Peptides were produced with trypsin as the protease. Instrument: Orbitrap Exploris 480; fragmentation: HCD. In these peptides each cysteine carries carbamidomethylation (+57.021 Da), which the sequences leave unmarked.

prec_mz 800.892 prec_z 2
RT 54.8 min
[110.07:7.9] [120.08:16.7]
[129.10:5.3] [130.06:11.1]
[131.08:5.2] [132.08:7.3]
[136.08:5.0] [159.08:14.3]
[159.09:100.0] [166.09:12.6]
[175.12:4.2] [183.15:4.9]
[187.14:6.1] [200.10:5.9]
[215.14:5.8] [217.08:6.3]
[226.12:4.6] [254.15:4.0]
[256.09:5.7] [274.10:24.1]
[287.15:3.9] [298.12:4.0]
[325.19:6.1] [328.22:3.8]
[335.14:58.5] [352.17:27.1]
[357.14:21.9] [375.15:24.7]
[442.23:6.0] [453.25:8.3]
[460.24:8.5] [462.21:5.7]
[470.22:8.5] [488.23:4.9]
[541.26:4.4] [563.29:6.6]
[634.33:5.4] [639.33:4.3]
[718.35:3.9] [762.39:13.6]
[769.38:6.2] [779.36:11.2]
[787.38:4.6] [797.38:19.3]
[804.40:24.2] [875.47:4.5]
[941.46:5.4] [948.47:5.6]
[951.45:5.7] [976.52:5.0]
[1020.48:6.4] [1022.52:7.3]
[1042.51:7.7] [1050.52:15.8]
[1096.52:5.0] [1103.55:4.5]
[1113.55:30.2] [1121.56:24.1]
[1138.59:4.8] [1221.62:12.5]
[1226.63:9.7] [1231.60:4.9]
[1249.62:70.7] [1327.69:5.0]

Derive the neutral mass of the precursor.
A neutral mass of 1599.769 Da follows from (m/z − 1.00728) × 2.

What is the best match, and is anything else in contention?
#1 TGDTIATHPGVAQWF 0.99

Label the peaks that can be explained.
166.09 is y1 | 352.17 is y2 | 804.40 is y7 | 941.46 is y8 | 1042.51 is y9 | 1113.55 is y10 | 1226.63 is y11 | 1327.69 is y12 | 159.08 is b2 | 274.10 is b3 | 375.15 is b4 | 488.23 is b5 | 797.38 is b8 | 951.45 is b10 | 1050.52 is b11 | 1121.56 is b12 | 1249.62 is b13 | 718.35 is b14^2 | 462.21 is y3-H2O | 787.38 is y7-NH3 | 1096.52 is y10-NH3 | 256.09 is b3-H2O | 357.14 is b4-H2O | 470.22 is b5-H2O | 541.26 is b6-H2O | 779.36 is b8-H2O | 1103.55 is b12-H2O | 1231.60 is b13-H2O | 131.08 is a2 | 460.24 is a5 | 769.38 is a8 | 1022.52 is a11 | 1221.62 is a13 | 187.14 is TI-CO internal | 200.10 is AQ internal | 215.14 is TI internal | 217.08 is DT internal | 254.15 is PGV internal | 325.19 is PGVA internal | 453.25 is PGVAQ internal | 639.33 is PGVAQW internal | 110.07 is immonium H | 120.08 is immonium F | 159.09 is immonium W

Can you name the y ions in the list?
y1, y2, y7, y8, y9, y10, y11 and y12.

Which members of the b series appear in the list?
b2, b3, b4, b5, b8, b10, b11, b12, b13 and b14.

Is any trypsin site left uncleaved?
No.